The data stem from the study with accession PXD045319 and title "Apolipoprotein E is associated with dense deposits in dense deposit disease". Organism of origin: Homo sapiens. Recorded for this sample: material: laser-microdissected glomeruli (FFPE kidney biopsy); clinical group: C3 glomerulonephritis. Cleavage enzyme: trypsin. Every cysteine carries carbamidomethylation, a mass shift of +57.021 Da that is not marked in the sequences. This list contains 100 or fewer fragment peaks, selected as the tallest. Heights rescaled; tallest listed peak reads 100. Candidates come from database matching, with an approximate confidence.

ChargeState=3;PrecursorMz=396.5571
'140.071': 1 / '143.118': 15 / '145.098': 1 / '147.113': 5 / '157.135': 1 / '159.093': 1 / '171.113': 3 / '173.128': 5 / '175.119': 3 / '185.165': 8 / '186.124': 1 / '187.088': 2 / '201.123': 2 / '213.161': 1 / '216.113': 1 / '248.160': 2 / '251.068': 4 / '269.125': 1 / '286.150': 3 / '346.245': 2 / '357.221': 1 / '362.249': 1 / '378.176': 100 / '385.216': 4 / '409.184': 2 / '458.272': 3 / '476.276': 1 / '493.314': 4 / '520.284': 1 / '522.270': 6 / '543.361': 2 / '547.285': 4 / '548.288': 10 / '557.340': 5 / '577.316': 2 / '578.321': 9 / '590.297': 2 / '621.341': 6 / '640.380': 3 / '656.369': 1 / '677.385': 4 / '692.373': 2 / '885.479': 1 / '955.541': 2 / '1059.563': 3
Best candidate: ERVYFFK[Methyl]GK (unlikely, 35%)
Precursor neutral mass: 1186.649 Da
Assigned peaks: 147.113 -> y1 | 186.124 -> y2-H2O | 269.125 -> b2-NH3 | 286.150 -> b2 | 346.245 -> y3 | 357.221 -> a3 | 385.216 -> b3 | 493.314 -> y4 | 520.284 -> a4 | 548.288 -> b4 | 640.380 -> y5 | 885.479 -> y7-NH3